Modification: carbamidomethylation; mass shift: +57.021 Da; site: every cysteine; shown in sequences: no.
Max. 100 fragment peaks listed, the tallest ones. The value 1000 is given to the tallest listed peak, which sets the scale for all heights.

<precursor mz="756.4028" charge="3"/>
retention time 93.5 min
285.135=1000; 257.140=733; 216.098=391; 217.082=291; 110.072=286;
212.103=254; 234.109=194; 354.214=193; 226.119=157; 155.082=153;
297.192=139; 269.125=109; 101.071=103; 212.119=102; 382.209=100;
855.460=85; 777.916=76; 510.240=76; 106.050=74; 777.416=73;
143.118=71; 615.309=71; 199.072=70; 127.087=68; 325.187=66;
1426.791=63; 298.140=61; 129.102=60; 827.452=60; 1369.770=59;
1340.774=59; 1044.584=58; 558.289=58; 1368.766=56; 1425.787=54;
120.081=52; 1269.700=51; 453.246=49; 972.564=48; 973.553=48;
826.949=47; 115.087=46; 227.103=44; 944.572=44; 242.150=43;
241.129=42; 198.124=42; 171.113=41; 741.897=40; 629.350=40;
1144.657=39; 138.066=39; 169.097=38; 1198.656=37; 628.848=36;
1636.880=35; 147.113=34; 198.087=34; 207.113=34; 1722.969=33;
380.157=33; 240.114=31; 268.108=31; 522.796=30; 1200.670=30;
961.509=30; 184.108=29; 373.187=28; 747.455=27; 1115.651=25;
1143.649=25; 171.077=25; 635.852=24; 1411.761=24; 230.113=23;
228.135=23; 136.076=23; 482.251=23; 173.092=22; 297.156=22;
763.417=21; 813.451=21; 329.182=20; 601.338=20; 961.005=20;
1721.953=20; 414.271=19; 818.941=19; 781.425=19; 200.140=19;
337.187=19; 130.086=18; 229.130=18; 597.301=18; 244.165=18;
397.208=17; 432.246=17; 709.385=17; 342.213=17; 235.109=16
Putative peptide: HFPQPPPRLSVPEAVGPGGIQS
Estimated confidence: 0.90
Error: +0.3 ppm | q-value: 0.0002 | Measured neutral mass: 2266.187 Da | Residues the ladder does not order: H1-F2, P3-V11, P12-E13, P17-G19
Peak assignments:
101.071,immonium Q
106.050,y1+
110.072,immonium H
120.081,immonium F
127.087,GP-CO internal
143.118,AV-CO internal
155.082,GP internal
171.113,AV internal
198.124,PQ-CO internal
212.103,GPG internal
216.098,y2-H2O+
217.082,y2-NH3+
226.119,PQ internal
227.103,PE internal
228.135,AVG internal
234.109,y2+
242.150,IQ internal
257.140,a2+
269.125,GPGG internal
285.135,b2+
298.140,PEA internal
325.187,AVGP internal
329.182,y3-H2O+
373.187,FPQ internal
397.208,VPEA internal
453.246,PGGIQ internal
558.289,y6+
597.301,y7-H2O+
615.309,y7+
628.848,b11++
629.350,b11++ iso1
741.897,b13++
777.416,b14++
777.916,b14++ iso1
826.949,b15++
827.452,b15++ iso1
855.460,b16++
961.005,b19++
961.509,b19++ iso1

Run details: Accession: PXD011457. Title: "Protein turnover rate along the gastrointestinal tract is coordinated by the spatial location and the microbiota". The sample comes from Mus musculus. Experimental condition: fraction: SAX fraction pH 11. The protease used was trypsin. Precursor fragmentation: HCD.